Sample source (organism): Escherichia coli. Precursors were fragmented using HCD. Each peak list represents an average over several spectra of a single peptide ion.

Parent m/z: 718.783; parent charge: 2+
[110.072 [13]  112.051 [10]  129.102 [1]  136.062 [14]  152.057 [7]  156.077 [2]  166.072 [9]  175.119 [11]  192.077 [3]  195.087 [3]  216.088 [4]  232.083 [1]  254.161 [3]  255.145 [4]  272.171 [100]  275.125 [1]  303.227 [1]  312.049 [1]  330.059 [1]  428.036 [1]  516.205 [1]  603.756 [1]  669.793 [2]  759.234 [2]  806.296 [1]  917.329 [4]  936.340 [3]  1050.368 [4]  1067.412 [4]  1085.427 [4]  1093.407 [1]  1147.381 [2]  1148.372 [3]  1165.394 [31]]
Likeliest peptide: DDERY(ph)PGHDPR
Certainty: 99%
Theoretical neutral mass: 1435.5518 Da
Backbone bonds with an ion: 6 of 10
Protein: 2,3-bisphosphoglycerate-dependent phosphoglycerate mutase (gpmA, P62707)
Protein's organism: Escherichia coli
Order not shown by the fragments: E3-R4, P6-H8
Explained peaks: {"H immonium": 110.072, "y1+": 175.119, "internal GH": 195.087, "y2-H2O+": 254.161, "y2-NH3+": 255.145, "y2+": 272.171, "b4+": 516.205, "y9++": 603.756, "prec-H3PO4++": 669.793, "b5+": 759.234, "b8+": 1050.368, "b9-H2O+": 1147.381, "b9-NH3+": 1148.372, "b9+": 1165.394}